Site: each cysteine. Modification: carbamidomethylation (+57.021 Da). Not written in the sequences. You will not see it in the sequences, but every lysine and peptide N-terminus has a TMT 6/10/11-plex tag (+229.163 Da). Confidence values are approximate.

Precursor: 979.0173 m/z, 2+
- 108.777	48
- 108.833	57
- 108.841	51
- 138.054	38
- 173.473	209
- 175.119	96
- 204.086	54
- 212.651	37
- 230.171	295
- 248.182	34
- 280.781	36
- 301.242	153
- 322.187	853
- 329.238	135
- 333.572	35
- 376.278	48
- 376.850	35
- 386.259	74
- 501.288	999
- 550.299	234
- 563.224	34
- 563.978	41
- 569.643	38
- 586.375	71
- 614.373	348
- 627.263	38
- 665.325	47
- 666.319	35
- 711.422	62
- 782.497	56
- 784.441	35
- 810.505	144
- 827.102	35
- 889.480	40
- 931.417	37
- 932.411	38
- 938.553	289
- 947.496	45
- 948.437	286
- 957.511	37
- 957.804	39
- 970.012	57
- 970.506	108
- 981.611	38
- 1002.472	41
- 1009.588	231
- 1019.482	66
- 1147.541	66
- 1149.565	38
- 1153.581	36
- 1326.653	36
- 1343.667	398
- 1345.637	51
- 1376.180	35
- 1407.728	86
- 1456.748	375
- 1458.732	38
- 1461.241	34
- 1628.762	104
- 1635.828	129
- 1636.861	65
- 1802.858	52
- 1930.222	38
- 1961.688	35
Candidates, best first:
1. VGDLPVQAPGEDLDFR - very high
Calculated monoisotopic mass: 1956.0155 Da; Error: +2.3 ppm; Bond coverage: 12 of 15
Labelled peaks: 175.119: y1, 322.187: y2, 550.299: y4, 665.325: y5, 948.437: y8, 1019.482: y9, 1147.541: y10, 1343.667: y12, 1456.748: y13, 329.238: b1, 386.259: b2, 501.288: b3, 614.373: b4, 711.422: b5, 810.505: b6, 938.553: b7, 1009.588: b8, 1407.728: b12, 1635.828: b14, 931.417: y8-NH3, 1326.653: y12-NH3, 301.242: a1, 586.375: a4, 782.497: a6, 970.012: prec-H2O^2, 970.506: prec-NH3^2, 627.263: internal-PGEDLD, 230.171: intact tag

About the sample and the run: The sample under study is from Chlamydomonas reinhardtii. Experimental condition: material: extracellular vesicles from culture medium. Digestion: trypsin. The mass spectrometer used was Orbitrap Fusion, with HCD as the fragmentation method.